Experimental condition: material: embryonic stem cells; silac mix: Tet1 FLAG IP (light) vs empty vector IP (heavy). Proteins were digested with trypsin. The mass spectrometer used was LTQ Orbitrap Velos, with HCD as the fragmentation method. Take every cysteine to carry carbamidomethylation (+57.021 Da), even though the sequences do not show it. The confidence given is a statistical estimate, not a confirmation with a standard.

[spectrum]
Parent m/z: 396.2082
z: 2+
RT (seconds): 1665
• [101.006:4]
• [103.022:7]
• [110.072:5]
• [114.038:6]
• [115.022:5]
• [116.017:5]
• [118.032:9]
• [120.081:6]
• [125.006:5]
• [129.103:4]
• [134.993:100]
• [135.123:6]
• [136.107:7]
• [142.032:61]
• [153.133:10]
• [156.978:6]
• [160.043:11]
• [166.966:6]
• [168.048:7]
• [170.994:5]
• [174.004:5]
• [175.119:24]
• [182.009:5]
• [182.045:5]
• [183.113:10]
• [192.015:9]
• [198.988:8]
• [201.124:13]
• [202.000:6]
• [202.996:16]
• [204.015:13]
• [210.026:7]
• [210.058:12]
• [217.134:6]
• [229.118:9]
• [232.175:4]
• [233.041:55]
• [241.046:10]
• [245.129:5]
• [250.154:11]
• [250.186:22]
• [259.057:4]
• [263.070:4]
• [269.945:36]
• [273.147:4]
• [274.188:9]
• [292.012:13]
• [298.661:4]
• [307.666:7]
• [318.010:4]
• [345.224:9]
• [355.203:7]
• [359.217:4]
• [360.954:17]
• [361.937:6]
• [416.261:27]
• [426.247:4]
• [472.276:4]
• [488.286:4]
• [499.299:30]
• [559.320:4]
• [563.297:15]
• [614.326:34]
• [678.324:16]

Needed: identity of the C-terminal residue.
R, arginine.

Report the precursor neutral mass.
(m/z − 1.00728) × 2 = 790.402 Da.

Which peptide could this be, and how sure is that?
LDM[+15.9949]AAVR (very strong)

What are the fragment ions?
y6-CH4SO	614.326
y5-CH4SO	499.299
y4	416.261
y1	175.119
y6	678.324
y5	563.297
a2	201.124
b2	229.118
y2	274.188
y3	345.224

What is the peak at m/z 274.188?
The ion at m/z 274.188 is y2, corresponding to the last 2 residues (VR), charge 1+.

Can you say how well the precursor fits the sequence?
The calculated value is m/z 396.2076, and the resulting error is +1.4 ppm.

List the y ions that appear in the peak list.
y1, y2, y3, y4, y5 and y6.

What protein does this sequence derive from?
DNA mismatch repair protein Msh2 (Msh2, P43247), residues 302 to 308.